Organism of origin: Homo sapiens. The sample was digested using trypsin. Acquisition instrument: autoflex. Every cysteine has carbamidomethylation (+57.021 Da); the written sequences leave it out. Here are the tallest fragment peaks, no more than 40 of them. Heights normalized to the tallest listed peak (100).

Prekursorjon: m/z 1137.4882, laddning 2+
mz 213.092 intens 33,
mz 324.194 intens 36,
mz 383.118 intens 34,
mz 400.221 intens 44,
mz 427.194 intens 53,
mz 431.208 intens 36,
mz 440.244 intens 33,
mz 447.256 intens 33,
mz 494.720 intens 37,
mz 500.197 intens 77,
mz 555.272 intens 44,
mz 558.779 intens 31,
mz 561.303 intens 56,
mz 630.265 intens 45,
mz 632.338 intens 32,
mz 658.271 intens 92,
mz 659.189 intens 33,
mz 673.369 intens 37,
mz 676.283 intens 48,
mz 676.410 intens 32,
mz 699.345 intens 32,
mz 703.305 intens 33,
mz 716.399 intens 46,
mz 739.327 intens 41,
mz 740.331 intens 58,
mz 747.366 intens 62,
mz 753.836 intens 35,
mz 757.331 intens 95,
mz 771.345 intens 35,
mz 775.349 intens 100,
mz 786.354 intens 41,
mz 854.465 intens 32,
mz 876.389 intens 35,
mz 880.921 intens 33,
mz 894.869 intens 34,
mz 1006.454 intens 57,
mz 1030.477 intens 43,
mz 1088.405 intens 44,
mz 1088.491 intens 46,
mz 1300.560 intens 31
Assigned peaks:
500.20: b5-H2O
561.30: y5
632.34: y6
658.27: b7-H2O
676.28: b7
747.37: y7
757.33: b8-H2O
775.35: b8
1088.49: precursor-H3PO4++
Sequence: VDDSTGTVIS[+79.9663]DVEEDAGELSR (confidence 90%)
PTMs: phosphorylation on S10
Chemical formula: C88H145N24O44P
Theoretical neutral mass: 2272.9584 Da
Matched intensity: 34%
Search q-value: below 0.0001
Source protein: Afadin- and alpha-actinin-binding protein (SSX2IP, Q9Y2D8)
Position in protein: 303-323
Protein's organism: Homo sapiens
Precursor neutral mass: 2272.962 Da
Order taken from the database: V1-T7, I9-E14, G17-R21